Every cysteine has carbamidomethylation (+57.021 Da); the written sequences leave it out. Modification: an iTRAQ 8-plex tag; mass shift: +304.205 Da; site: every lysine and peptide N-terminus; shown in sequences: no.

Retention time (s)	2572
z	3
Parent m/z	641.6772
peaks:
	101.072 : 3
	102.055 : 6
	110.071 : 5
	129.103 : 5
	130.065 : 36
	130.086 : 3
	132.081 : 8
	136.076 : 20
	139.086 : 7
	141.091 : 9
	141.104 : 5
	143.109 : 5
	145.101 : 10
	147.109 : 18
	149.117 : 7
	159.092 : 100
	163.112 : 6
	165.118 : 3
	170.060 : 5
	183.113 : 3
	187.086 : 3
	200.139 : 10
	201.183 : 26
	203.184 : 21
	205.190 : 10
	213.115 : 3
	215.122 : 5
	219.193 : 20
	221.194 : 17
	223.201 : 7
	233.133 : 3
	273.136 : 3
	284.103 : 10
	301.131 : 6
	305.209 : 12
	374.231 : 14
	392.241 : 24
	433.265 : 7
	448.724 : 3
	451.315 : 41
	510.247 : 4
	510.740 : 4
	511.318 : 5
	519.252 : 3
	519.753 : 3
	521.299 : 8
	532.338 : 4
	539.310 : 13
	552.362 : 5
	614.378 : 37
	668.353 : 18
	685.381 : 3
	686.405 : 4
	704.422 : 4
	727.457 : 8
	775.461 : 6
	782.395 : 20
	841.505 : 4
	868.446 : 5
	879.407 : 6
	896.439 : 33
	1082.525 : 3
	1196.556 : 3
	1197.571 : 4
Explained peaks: y1 +K at 451.315, y2 +Y at 614.378, y3 +I at 727.457, y4 +N at 841.505, b1 +S at 392.241, b2 +F at 539.310, b3 +E at 668.353, b4 +N at 782.395, b5 +N at 896.439, b6 +W at 1082.525, b7 +N at 1196.556, b2-18 at 521.299, b5-17 at 879.407, a2 at 511.318, a5 at 868.446, immonium E at 102.055, immonium Y at 136.076, immonium W at 159.092, whole tag at 305.209
Sequences that fit:
#1 SFENNWNIYK (0.99)
Formula: C75[13C]14H131N21[15N]2O24
Matched intensity: 51%
Bonds covered: 9 of 9
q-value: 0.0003
Observed mass: 1922.010 Da
Order not shown by the fragments: none

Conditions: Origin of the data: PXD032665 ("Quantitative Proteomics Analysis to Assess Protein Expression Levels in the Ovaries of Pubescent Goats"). Taxon: Capra hircus. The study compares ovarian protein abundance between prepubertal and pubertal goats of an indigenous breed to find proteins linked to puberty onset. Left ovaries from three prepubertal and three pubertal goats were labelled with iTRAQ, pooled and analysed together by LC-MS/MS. The sample: strain: Anhui white goat; material: ovary; itraq mix: prepubertal and pubertal ovaries. Proteins were digested with trypsin. The measurements were made on Q Exactive HF.